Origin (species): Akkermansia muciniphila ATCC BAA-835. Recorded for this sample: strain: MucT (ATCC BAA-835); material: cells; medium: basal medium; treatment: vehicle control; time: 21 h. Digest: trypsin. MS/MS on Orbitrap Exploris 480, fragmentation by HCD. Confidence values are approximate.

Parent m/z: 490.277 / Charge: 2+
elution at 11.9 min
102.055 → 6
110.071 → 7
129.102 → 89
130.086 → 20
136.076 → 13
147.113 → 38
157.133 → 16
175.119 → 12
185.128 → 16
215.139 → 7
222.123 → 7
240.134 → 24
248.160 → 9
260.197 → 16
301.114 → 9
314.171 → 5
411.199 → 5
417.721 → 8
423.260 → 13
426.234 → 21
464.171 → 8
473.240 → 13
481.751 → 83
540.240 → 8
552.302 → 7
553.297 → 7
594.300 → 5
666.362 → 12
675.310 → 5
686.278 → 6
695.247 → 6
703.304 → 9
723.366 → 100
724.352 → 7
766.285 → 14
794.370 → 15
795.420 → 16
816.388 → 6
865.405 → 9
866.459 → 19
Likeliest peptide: IAELYKDK, almost certain
Modifications: none
Chemical formula: C45H74N10O14
Explained intensity: 35%
Bonds covered: 5 of 7
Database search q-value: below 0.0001
Protein: DNA topoisomerase (ATP-hydrolyzing) (Amuc_1286, B2URM6)
Position in protein: 274-281
Organism: Akkermansia muciniphila
Neutral mass: 978.539 Da
Residues whose order the peaks leave open: Y5-D7
Labelled peaks:
102.055 → 6 [E immonium]
110.071 → 7 [unknown]
129.102 → 89 [y1-H2O]
130.086 → 20 [y1-NH3]
136.076 → 13 [Y immonium]
147.113 → 38 [y1]
157.133 → 16 [a2]
175.119 → 12 [unknown]
185.128 → 16 [b2]
215.139 → 7 [unknown]
222.123 → 7 [unknown]
240.134 → 24 [unknown]
248.160 → 9 [unknown]
260.197 → 16 [unknown]
301.114 → 9 [unknown]
314.171 → 5 [b3]
411.199 → 5 [unknown]
417.721 → 8 [unknown]
423.260 → 13 [unknown]
426.234 → 21 [unknown]
464.171 → 8 [unknown]
473.240 → 13 [unknown]
481.751 → 83 [unknown]
540.240 → 8 [unknown]
552.302 → 7 [unknown]
553.297 → 7 [y4]
594.300 → 5 [unknown]
666.362 → 12 [unknown]
675.310 → 5 [unknown]
686.278 → 6 [unknown]
695.247 → 6 [unknown]
703.304 → 9 [unknown]
723.366 → 100 [unknown]
724.352 → 7 [unknown]
766.285 → 14 [unknown]
794.370 → 15 [unknown]
795.420 → 16 [y6]
816.388 → 6 [unknown]
865.405 → 9 [unknown]
866.459 → 19 [y7]